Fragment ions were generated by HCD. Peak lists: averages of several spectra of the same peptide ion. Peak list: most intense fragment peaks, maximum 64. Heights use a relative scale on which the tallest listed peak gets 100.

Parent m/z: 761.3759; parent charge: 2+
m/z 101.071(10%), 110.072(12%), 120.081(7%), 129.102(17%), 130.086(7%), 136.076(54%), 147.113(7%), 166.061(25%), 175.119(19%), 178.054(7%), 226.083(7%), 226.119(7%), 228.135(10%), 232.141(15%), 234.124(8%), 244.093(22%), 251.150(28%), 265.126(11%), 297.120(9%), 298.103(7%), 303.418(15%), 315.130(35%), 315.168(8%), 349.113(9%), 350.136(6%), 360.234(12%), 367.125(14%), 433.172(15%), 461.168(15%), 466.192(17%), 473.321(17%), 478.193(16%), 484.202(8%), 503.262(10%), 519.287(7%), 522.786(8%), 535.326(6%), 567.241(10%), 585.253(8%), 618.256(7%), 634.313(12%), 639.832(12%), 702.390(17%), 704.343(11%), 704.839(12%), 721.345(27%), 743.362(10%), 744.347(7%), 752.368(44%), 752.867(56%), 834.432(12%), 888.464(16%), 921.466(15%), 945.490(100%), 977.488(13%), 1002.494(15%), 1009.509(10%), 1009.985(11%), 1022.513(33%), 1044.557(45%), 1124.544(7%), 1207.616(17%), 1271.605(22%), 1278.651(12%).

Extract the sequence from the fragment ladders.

At charge 2+, a precursor m/z of 761.3759 gives a neutral mass of 1520.737 Da.

For the y series, read from the C-terminus and start from water plus a proton (19.018):
y1 175.119: +156.101 = R
y2 232.141: +57.022 = G
y3 360.234: +128.093 = K
y4 473.321: +113.087 = L/I
y6 702.390: +229.069 = perhaps D + N (order unknown)
y7 888.464: +186.074 = W
y8 945.490: +57.026 = G
y9 1044.557: +99.067 = V
y10 1207.616: +163.059 = Y
y11 1278.651: +71.035 = A
End of the y ladder to MH+: 243.09 = perhaps D + Q, or E + N, or G + W (order unknown)

b series from the N-terminal end, starting value H+ (1.007):
b2 244.093: +243.086 = perhaps D + Q, or E + N, or G + W (order unknown)
b3 315.130: +71.037 = A
b4 478.193: +163.063 = Y

The steps fix [gap 243.086]AYVGW[gap 229.069]LKGR, where a mass stands for residues that they leave open. Leu and Ile weigh the same, so both are written L.

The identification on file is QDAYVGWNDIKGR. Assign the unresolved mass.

The gap of 243.086 is QD, calculated 243.086.
The gap of 229.069 is ND, calculated 229.070.
Its calculated mass is 1520.737 Da, and the precursor gives 1520.737.

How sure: secure
Annotation:
* 945.49 = y8
* 752.87 = precursor-NH3^2
* 136.08 = imm(Y)
* 1044.56 = y9
* 752.37 = precursor-H2O^2
* 315.13 = b3
* 244.09 = b2
* 175.12 = y1
* 1207.62 = y10
* 702.39 = y6
* 473.32 = y4
* 888.46 = y7
* 478.19 = b4
* 461.17 = b4-NH3
* 232.14 = y2
* 1278.65 = y11
* 360.23 = y3
* 639.83 = y11^2
* 101.07 = a1
* 297.12 = b3-H2O
* 522.79 = y9^2
* 226.08 = b2-H2O
* 298.10 = b3-NH3
* 350.14 = DAY internal